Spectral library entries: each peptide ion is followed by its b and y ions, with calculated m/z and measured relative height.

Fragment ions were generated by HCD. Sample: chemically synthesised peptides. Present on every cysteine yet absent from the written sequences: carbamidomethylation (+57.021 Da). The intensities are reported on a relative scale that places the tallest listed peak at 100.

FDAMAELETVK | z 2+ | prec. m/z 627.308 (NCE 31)
(147.113 8%) = y1
(246.181 5%) = y2
(263.103 95%) = b2
(334.140 75%) = b3
(347.229 17%) = y3
(460.742 2%) = y8^2
(465.180 2%) = b4
(476.271 13%) = y4
(589.356 22%) = y5
(665.260 1%) = b6
(718.398 32%) = y6
(789.435 100%) = y7
(907.387 1%) = b8
(920.476 41%) = y8
(991.513 57%) = y9
(1106.540 26%) = y10

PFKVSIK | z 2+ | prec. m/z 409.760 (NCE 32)
(147.113 73%) = y1
(245.128 29%) = b2
(260.197 18%) = y2
(280.166 3%) = b5^2
(287.700 2%) = y5^2
(336.708 1%) = b6^2
(347.229 72%) = y3
(361.234 10%) = y6^2
(373.223 20%) = b3
(446.297 68%) = y4
(472.292 16%) = b4
(559.324 14%) = b5
(574.392 91%) = y5
(672.408 4%) = b6
(721.461 100%) = y6

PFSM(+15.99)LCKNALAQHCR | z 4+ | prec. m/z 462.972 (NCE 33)
(168.078 14%) = y2^2
(175.119 67%) = y1
(236.608 21%) = y3^2
(245.128 15%) = b2
(332.160 10%) = b3
(335.150 42%) = y2
(336.156 32%) = y5^2
(392.698 16%) = y6^2
(428.216 15%) = y7^2
(472.209 83%) = y3
(485.238 29%) = y8^2
(497.728 12%) = b8^2
(533.246 31%) = b9^2
(535.587 32%) = y13^3
(549.285 31%) = y9^2
(592.280 31%) = b5
(600.267 51%) = y4
(629.301 39%) = y10^2
(671.304 100%) = y5
(685.843 26%) = y11^2
(784.388 25%) = y6
(855.425 15%) = y7